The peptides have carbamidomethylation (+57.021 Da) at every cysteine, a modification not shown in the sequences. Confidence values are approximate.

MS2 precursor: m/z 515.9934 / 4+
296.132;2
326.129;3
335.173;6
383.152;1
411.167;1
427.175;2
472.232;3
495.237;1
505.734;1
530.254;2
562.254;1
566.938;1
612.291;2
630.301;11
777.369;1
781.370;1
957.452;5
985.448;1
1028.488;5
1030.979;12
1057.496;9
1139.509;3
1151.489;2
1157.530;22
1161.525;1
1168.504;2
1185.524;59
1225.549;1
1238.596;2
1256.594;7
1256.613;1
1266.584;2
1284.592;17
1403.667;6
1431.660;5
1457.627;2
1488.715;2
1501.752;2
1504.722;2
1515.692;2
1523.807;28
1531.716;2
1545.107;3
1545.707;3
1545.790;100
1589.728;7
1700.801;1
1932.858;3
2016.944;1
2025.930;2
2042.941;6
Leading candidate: FLSQPFQVAEVFTGHMGK + a calcium ion in place of two protons (+37.947 Da) (site open)
Probability correct: 40%
Also possible: another sequence or form (confidence 60%)
Measured neutral mass: 2059.944 Da
Annotation: 1185.524 (b10) | 1157.530 (a10) | 1284.592 (b11) | 1030.979 (prec(2+)) | 630.301 (y6) | 1256.594 (a11) | 1589.728 (b14) | 335.173 (y3) | 1403.667 (a12) | 1431.660 (b12) | 957.452 (y17(2+)) | 472.232 (y4) | 326.129 (internal-GHM) | 1266.584 (b11-H2O) | 1515.692 (b13-NH3) | 1168.504 (b10-NH3) | 612.291 (y6-H2O) | 427.175 (internal-TGHM) | 777.369 (y7) | 383.152 (internal-GHMG)

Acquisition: The sample was prepared from Homo sapiens. Conditions of this sample: strain: Caco-2; material: cells. Digestion enzyme: trypsin. Spectrometer: Q Exactive. Note that fragments of known charge are reported as if singly charged.